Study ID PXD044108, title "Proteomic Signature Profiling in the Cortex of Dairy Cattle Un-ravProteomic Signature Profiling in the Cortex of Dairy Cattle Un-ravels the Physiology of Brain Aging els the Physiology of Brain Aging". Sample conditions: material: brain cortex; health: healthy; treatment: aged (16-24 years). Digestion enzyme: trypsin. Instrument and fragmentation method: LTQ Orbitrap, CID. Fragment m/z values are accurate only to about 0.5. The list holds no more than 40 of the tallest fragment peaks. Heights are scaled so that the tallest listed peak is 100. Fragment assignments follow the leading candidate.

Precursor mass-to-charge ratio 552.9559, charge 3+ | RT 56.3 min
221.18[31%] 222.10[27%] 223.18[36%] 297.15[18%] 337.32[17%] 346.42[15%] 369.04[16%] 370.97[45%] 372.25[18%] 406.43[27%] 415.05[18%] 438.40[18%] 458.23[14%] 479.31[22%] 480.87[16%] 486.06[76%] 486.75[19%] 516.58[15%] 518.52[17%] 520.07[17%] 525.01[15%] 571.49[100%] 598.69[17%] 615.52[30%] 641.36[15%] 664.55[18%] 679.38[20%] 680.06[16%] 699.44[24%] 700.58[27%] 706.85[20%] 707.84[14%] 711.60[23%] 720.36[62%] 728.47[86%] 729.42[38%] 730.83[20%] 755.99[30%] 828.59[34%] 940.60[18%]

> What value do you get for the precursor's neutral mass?
Applying (m/z − 1.00728) × 3 yields 1655.846 Da.

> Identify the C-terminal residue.
K, lysine.

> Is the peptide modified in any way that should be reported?
No modification to report.

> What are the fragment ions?
y4+ 346.42 | y6+ +PQ 571.49 | y7+ +E 700.58 | y8+ +Q 828.59 | y8++ 415.05 | y14+++ 486.06 | b5+ 516.58 | b6+ +V 615.52 | b9++ +TLQ 479.31 | b14++ 720.36 | b15++ +A 755.99 | b7-NH3+ 699.44 | b14-H2O++ 711.60

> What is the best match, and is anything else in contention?
SDKANVTLQEPQGAAK - very strong, 99%

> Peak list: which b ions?
b5, b6, b9, b14 and b15.

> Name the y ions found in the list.
y4, y6, y7, y8 and y14.

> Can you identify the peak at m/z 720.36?
That peak, m/z 720.36, is b14++: the first 14 residues (SDKANVTLQEPQGA), charge 2+.